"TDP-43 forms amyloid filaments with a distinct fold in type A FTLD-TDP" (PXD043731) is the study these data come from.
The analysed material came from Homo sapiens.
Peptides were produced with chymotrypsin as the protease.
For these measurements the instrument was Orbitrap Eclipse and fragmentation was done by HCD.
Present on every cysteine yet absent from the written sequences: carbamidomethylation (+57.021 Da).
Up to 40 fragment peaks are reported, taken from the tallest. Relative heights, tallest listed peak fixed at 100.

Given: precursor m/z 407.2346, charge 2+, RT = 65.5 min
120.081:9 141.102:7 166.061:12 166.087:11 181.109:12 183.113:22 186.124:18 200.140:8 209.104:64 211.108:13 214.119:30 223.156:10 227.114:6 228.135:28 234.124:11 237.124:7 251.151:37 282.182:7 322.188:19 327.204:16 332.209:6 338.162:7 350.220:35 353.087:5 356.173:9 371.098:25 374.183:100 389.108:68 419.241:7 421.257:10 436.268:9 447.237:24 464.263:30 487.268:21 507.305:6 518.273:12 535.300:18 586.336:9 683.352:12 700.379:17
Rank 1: INVIHAF
Probability: 99%
Molecular formula: C39H60N10O9
Monoisotopic mass: 812.4545 Da
Mass error: +0.2 ppm
Share of listed intensity explained: 46%
Bonds covered: 6 of 6
Protein's organism: Homo sapiens
Ion assignments: 120.081 [imm F] | 166.087 [y1] | 200.140 [a2] | 211.108 [b2-17] | 228.135 [b2] | 237.124 [y2] | 322.188 [internal IHA] | 327.204 [b3] | 350.220 [internal VIH] | 356.173 [y3-18] | 374.183 [y3] | 421.257 [internal VIHA] | 464.263 [internal NVIH] | 487.268 [y4] | 586.336 [y5] | 683.352 [y6-17] | 700.379 [y6]